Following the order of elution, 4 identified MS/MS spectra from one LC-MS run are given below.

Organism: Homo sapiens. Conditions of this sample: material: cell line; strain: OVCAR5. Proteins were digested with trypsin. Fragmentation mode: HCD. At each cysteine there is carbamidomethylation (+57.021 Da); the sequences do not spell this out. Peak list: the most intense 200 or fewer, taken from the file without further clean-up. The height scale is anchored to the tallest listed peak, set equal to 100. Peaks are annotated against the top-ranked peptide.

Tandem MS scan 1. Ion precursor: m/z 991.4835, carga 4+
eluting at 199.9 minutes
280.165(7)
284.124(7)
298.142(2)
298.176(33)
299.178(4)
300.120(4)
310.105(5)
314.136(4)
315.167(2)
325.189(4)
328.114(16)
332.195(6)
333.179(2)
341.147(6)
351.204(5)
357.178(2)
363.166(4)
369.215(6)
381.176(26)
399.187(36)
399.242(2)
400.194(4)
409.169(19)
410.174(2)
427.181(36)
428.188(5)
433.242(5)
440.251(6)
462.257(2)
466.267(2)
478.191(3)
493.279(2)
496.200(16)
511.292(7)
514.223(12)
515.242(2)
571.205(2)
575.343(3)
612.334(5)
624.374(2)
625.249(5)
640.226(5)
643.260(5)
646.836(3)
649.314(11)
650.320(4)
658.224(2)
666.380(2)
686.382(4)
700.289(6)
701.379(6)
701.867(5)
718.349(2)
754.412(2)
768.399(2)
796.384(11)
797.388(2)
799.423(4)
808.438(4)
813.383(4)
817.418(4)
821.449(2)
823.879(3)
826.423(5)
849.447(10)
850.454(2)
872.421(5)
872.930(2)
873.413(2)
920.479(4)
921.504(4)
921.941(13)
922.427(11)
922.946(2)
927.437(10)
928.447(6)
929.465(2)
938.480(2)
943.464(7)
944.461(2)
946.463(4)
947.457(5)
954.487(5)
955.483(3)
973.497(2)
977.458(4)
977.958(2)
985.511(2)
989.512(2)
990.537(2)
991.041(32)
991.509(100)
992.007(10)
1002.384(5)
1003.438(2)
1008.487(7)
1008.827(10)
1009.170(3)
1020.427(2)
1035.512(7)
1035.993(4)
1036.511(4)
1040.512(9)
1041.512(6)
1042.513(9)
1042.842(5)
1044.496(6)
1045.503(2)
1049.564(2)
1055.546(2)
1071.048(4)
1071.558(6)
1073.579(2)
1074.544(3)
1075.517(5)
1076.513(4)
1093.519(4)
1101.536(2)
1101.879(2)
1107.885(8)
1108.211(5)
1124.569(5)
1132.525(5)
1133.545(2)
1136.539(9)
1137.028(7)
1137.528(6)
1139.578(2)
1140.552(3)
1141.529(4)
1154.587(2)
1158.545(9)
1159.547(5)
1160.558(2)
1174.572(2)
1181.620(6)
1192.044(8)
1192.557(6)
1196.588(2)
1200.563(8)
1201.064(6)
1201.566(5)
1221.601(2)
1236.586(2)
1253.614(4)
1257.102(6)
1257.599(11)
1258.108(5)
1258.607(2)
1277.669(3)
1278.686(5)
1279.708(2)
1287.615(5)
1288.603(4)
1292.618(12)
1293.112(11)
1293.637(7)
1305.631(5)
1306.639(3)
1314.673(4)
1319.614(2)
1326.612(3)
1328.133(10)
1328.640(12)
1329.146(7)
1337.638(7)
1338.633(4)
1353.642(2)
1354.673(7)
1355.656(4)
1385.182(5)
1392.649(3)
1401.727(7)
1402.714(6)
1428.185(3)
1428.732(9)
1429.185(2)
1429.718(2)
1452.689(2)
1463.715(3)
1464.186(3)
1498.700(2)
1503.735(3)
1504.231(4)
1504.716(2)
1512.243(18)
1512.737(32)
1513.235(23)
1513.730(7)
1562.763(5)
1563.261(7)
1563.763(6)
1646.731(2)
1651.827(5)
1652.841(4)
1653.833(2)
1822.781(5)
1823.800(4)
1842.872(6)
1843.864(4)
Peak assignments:
y3: 333.179
y6: 718.349
y7: 817.418
y8: 946.463
y9: 1075.517
y10: 1174.572
y11: 1337.638
y12: 1452.689
y14: 1646.731
y14²⁺: 823.879
y15²⁺: 873.413
y16: 1842.872
y16²⁺: 921.941
y18²⁺: 1035.512
y20²⁺: 1136.539
y21²⁺: 1200.563
y22²⁺: 1257.102
y23²⁺: 1292.618
y24²⁺: 1328.133
y26²⁺: 1428.185
y27²⁺: 1463.715
y28²⁺: 1512.243
y28³⁺: 1008.487
y29²⁺: 1562.763
b3: 328.114
b4: 427.181
b5: 514.223
b6: 643.260
y3-H2O: 315.167
y7-H2O: 799.423
y11-H2O: 1319.614
y17-NH3²⁺: 977.458
y21-NH3²⁺: 1192.044
y28-NH3²⁺: 1503.735
y31-H2O²⁺: 1651.827
b3-H2O: 310.105
b4-H2O: 409.169
b5-H2O: 496.200
b6-H2O: 625.249
b9-H2O: 922.427
a3: 300.120
a4: 399.187
int PVT-H2O: 280.165
int PVT: 298.176
int SEP: 314.136
int VQP: 325.189
int TPAS: 357.178
int VTPA: 369.215
int PASLA: 440.251
int PVTPA: 466.267
int PASLAA: 511.292
int PVT 13C: 299.178
a4 13C: 400.194
b4-H2O 13C: 410.174
b4 13C: 428.188
y17-NH3²⁺ 13C: 977.958
y28³⁺ 13C: 1008.827
y28³⁺ 13C2: 1009.170
y9 13C: 1076.513
y21²⁺ 13C: 1201.064
y21²⁺ 13C2: 1201.566
y22²⁺ 13C: 1257.599
y22²⁺ 13C2: 1258.108
y22²⁺ 13C3: 1258.607
y23²⁺ 13C: 1293.112
y24²⁺ 13C: 1328.640
y24²⁺ 13C2: 1329.146
y11 13C: 1338.633
y28-NH3²⁺ 13C: 1504.231
y28²⁺ 13C: 1512.737
y28²⁺ 13C2: 1513.235
y28²⁺ 13C3: 1513.730
y29²⁺ 13C: 1563.261
y29²⁺ 13C2: 1563.763
y16 13C: 1843.864
First choice: (-17.03)-QDTVSEPVTPASLAALQSDVQPVGHDYVEEVRNDEGK
Confidence: firm, 99%
Mass error: +5.8 ppm
Precursor neutral mass: 3961.905 Da
Stretches of unproven order: Q1-T3, P7-V8, S12-L13, S18-D19, V20-Q21, G24-H25, R32-D34, E35-K37

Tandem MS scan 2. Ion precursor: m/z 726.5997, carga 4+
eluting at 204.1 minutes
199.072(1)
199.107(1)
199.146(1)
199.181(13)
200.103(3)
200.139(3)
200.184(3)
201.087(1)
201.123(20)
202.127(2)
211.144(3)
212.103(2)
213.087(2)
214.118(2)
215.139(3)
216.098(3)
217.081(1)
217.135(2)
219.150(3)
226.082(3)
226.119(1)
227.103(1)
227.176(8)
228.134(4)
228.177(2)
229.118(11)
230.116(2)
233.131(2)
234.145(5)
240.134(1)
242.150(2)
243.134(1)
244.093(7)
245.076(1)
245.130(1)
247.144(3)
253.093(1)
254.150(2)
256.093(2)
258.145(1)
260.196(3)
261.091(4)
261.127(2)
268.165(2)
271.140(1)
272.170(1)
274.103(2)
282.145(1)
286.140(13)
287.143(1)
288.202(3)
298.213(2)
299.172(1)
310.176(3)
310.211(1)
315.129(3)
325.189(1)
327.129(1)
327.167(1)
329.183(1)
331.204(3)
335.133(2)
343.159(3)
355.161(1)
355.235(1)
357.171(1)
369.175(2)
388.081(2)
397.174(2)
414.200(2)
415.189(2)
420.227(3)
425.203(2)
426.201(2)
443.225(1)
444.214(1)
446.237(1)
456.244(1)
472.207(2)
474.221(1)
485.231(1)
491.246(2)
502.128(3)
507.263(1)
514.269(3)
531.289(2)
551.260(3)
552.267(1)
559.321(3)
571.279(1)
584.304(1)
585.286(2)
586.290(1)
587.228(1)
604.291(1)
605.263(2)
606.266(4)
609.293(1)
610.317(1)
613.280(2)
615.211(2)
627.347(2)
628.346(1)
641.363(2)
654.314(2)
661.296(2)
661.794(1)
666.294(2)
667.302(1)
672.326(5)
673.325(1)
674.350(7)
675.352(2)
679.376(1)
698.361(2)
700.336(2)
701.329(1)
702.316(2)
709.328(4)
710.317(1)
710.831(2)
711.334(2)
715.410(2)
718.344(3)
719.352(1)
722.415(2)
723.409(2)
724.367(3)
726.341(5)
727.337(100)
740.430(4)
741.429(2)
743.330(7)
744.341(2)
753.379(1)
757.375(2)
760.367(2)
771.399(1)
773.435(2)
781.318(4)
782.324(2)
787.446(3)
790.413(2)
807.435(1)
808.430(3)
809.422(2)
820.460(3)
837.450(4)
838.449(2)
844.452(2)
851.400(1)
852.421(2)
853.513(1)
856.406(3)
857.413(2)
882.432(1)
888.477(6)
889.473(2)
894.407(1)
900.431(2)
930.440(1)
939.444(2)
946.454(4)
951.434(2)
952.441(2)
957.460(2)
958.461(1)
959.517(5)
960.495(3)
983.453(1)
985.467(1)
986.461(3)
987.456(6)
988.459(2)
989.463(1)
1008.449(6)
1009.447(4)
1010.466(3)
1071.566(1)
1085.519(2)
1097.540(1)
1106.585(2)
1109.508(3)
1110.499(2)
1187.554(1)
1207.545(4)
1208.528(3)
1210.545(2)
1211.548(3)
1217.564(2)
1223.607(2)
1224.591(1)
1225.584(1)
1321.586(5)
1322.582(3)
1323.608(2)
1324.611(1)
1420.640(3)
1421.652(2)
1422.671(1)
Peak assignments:
y2: 234.145
y4: 491.246
y5: 606.266
y6: 743.330
y7: 856.406
y8: 987.456
y10: 1207.545
y11: 1321.586
y11²⁺: 661.296
y12: 1420.640
y12²⁺: 710.831
y12³⁺: 474.221
y13²⁺: 760.367
b2: 229.118
b3: 286.140
b5: 456.244
b6: 571.279
b7: 672.326
b9: 900.431
b10: 957.460
y8-H2O²⁺: 485.231
y12-NH3²⁺: 702.316
y15-NH3²⁺: 851.400
b7-H2O: 654.314
b8-H2O: 753.379
b10-H2O: 939.444
a2: 201.123
a3: 258.145
int GLG: 228.134
int GDT-H2O: 256.093
int VNG: 271.140
int GDT: 274.103
int AQV: 299.172
int DAQ: 315.129
int NGY: 335.133
int GLGD: 343.159
int DAQV: 414.200
a2 13C: 202.127
b3 13C: 287.143
y11²⁺ 13C: 661.794
b7 13C: 673.325
y12²⁺ 13C: 711.334
y7 13C: 857.413
b10 13C: 958.461
y8 13C: 988.459
y8 13C2: 989.463
y11 13C: 1322.582
y12 13C: 1421.652
First choice: DLGLGDTVEGLDAQVVNGYMIHDQESK
Confidence: firm, 99%
Mass error: +1.5 ppm
Precursor neutral mass: 2902.370 Da
Stretches of unproven order: D1-L2, L4-G5, V8-E9, L11-Q14, G18-Y19, Q24-E25, S26-K27

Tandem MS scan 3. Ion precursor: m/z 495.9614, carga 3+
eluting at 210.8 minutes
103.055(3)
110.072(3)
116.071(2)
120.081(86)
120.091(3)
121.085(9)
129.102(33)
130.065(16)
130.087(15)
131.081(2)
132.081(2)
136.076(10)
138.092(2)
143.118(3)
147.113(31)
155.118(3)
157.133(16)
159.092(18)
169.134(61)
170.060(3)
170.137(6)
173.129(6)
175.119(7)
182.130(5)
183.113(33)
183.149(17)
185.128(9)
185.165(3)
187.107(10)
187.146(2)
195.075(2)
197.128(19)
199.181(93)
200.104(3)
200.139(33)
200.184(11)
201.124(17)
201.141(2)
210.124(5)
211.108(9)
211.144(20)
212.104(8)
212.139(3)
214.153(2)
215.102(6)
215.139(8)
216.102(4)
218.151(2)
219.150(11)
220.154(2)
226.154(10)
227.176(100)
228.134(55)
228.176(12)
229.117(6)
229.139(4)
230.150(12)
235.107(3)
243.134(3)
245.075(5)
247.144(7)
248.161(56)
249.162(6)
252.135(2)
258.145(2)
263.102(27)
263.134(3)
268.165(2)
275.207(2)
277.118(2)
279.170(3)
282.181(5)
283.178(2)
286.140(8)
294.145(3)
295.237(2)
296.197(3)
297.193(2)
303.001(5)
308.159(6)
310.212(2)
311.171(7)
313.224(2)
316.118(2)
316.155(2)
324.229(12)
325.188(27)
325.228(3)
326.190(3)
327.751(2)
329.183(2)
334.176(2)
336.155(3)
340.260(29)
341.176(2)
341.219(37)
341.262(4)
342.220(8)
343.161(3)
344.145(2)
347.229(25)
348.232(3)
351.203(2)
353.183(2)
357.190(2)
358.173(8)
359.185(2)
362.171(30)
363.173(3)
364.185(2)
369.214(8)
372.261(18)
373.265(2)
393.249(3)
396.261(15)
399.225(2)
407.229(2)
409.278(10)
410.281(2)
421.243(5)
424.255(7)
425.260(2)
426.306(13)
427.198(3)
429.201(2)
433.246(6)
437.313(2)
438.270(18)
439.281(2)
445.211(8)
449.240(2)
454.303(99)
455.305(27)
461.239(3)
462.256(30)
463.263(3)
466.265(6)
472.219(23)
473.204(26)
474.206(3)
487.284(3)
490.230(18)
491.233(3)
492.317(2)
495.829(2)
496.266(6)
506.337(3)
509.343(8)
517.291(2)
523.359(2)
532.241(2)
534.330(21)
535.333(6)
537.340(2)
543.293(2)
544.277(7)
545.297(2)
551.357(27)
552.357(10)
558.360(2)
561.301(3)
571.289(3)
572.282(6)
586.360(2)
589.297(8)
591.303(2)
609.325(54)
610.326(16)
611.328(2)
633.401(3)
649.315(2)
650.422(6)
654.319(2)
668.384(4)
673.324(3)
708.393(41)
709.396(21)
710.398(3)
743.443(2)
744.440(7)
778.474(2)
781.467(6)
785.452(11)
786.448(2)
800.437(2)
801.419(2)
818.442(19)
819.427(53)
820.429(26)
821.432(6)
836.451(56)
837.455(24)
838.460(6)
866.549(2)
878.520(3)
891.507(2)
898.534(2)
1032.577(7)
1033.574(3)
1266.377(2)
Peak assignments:
y1: 147.113
y2: 248.161
y3: 347.229
y4: 462.256
y5: 609.325
y6: 708.393
y7: 836.451
y9: 1032.577
b2: 227.176
b3: 340.260
b4: 454.303
b5: 551.357
b6: 650.422
y1-H2O: 129.102
y1-NH3: 130.087
y2-H2O: 230.150
y2-NH3²⁺: 116.071
y7-H2O: 818.442
y7-NH3: 819.427
b5-NH3: 534.330
b6-NH3: 633.401
a2: 199.181
a4: 426.306
a5: 523.359
precursor²⁺: 743.443
int PV-CO: 169.134
int VT-CO: 173.129
int VT-H2O: 183.113
int DV-CO: 187.107
int PV: 197.128
int LN-CO: 200.139
int VT: 201.124
int NP: 212.104
int DV: 215.102
int VF-CO: 219.150
int LN: 228.134
int FD-CO: 235.107
int VF: 247.144
int FD: 263.102
int NPV: 311.171
int LNP: 325.188
int LLN: 341.219
int VFD: 362.171
int LNPV: 424.255
int LLNP: 438.270
int VFDV: 461.239
int QVFD: 490.230
F immonium: 120.081
F immonium 13C: 121.085
int PV-CO 13C: 170.137
a2 13C: 200.184
int LN-CO 13C: 201.141
int VF-CO 13C: 220.154
int LN 13C: 229.139
y2 13C: 249.162
int LNP 13C: 326.190
b3 13C: 341.262
int LLN 13C: 342.220
y3 13C: 348.232
int VFD 13C: 363.173
int LNPV 13C: 425.260
b4 13C: 455.305
y4 13C: 463.263
int QVFD 13C: 491.233
b5-NH3 13C: 535.333
b5 13C: 552.357
y5 13C: 610.326
y5 13C2: 611.328
y6 13C: 709.396
y6 13C2: 710.398
y7-NH3 13C: 820.429
y7-NH3 13C2: 821.432
y7 13C: 837.455
y7 13C2: 838.460
y9 13C: 1033.574
First choice: ILLNPVQVFDVTK
Confidence: firm, 99%
Mass error: +1.4 ppm
Precursor neutral mass: 1484.862 Da
Stretches of unproven order: none

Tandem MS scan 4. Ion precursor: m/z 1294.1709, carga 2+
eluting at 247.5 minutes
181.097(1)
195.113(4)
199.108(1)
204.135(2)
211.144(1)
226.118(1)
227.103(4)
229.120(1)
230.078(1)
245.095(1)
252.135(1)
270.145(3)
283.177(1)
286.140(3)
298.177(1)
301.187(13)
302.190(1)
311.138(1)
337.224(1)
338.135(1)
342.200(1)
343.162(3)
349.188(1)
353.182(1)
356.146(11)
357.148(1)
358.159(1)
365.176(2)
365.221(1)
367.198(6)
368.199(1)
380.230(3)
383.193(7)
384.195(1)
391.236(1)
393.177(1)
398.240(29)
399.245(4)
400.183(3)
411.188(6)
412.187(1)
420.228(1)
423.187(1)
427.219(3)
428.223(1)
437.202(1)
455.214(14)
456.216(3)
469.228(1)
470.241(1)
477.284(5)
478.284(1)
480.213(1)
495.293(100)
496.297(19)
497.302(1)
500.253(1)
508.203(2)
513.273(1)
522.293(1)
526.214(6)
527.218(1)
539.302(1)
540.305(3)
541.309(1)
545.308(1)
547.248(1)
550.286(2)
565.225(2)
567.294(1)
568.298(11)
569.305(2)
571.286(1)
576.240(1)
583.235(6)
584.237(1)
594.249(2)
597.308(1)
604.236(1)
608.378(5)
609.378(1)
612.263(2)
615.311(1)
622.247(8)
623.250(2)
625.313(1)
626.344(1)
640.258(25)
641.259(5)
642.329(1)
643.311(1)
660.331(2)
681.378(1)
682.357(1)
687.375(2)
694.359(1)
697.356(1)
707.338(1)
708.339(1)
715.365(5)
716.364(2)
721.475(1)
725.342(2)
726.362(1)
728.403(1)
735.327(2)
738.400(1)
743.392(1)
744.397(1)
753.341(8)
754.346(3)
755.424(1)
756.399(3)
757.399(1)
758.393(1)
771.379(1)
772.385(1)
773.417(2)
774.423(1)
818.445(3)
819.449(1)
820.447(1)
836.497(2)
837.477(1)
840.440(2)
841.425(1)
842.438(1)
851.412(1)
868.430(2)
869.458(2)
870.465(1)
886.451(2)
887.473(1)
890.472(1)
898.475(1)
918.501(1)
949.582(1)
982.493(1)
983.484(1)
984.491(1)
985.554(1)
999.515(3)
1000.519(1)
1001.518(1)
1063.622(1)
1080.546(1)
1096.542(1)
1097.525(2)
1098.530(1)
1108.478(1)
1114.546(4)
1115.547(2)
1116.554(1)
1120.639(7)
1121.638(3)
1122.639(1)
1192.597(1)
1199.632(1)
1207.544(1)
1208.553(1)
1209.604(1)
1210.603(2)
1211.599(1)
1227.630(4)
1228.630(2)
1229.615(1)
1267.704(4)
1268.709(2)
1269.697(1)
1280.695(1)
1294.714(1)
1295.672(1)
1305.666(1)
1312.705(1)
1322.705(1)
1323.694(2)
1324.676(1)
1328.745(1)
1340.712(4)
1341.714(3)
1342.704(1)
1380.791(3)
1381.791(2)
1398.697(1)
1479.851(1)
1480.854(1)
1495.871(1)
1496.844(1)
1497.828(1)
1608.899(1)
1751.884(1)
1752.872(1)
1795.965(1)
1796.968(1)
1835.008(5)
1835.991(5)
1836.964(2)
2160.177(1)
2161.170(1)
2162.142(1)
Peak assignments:
y2: 204.135
y3: 301.187
y4: 398.240
y5: 495.293
y6: 608.378
y9: 949.582
y10: 1063.622
y11: 1120.639
y12: 1267.704
y13: 1380.791
y14: 1479.851
y15: 1608.899
y17: 1835.008
b4: 411.188
b5: 526.214
b6: 583.235
b7: 640.258
b8: 753.341
b11: 1108.478
b12: 1207.544
y3-H2O: 283.177
y4-H2O: 380.230
b4-H2O: 393.177
b5-H2O: 508.203
b6-H2O: 565.225
b7-H2O: 622.247
b8-H2O: 735.327
a4: 383.193
a7: 612.263
int PP: 195.113
int PE-CO: 199.108
int LP: 211.144
int PE: 227.103
int LD: 229.120
int DGG: 230.078
int PPG: 252.135
int GLD: 286.140
int PEE-H2O: 338.135
int EVL: 342.200
int NLD: 343.162
int PPPG: 349.188
int PEE: 356.146
int EEV: 358.159
int GNLD: 400.183
int PEEV: 455.214
int LPEE: 469.228
int PEEVL: 568.298
int PEEVLF: 715.365
y3 13C: 302.190
int PEE 13C: 357.148
a4 13C: 384.195
y4 13C: 399.245
int PEEV 13C: 456.216
y5 13C: 496.297
y5 13C2: 497.302
b5 13C: 527.218
int PEEVL 13C: 569.305
b6 13C: 584.237
y6 13C: 609.378
b7-H2O 13C: 623.250
b7 13C: 641.259
int PEEVLF 13C: 716.364
b8 13C: 754.346
y11 13C: 1121.638
y11 13C2: 1122.639
b12 13C: 1208.553
y12 13C: 1268.709
y13 13C: 1381.791
y14 13C: 1480.854
First choice: (-17.03)-QEGLDGGLPEEVLFGNLDLLPPPGK
Confidence: firm, 99%
Mass error: +2.1 ppm
Precursor neutral mass: 2586.327 Da
Stretches of unproven order: Q1-L4, P9-E10, L17-L19, G24-K25